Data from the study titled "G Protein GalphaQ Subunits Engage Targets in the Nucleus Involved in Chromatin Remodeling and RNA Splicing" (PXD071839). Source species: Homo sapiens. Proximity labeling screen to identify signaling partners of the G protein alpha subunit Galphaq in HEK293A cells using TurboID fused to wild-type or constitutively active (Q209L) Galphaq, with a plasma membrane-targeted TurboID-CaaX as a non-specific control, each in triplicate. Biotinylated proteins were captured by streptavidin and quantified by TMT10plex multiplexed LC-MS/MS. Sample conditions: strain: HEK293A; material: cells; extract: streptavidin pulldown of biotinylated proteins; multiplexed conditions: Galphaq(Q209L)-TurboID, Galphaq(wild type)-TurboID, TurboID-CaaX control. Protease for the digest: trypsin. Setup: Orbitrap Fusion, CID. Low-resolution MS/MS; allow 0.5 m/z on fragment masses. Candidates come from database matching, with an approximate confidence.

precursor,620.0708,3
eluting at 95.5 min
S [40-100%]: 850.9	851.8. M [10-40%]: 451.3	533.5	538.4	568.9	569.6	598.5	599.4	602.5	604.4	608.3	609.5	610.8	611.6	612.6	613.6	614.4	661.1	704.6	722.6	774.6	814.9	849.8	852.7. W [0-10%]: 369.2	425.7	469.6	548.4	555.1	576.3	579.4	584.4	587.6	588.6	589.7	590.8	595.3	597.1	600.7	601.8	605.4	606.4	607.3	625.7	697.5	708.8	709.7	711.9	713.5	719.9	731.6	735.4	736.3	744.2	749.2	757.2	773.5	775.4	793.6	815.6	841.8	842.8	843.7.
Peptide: (tmtpro)-K(tmtpro)ISQALASK(tmtpro)
Conf.: firm
Elemental formula: C65[13C]21H151N15[15N]6O22; Intensity explained: 28%; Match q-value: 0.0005; Protein: RNA polymerase II-associated protein 3 (RPAP3, Q9H6T3); Position in protein: 243-251; Taxon: Homo sapiens; Residues whose order the peaks leave open: K1-I2, S3-Q4
Assigned peaks:
y1 451.3
b4^2 533.5
y2 538.4
b5^2 568.9
y3 609.5
b7^2 661.1
b8^2 or y4-H2O 704.6
y4 722.6
y5 793.6
b2 850.9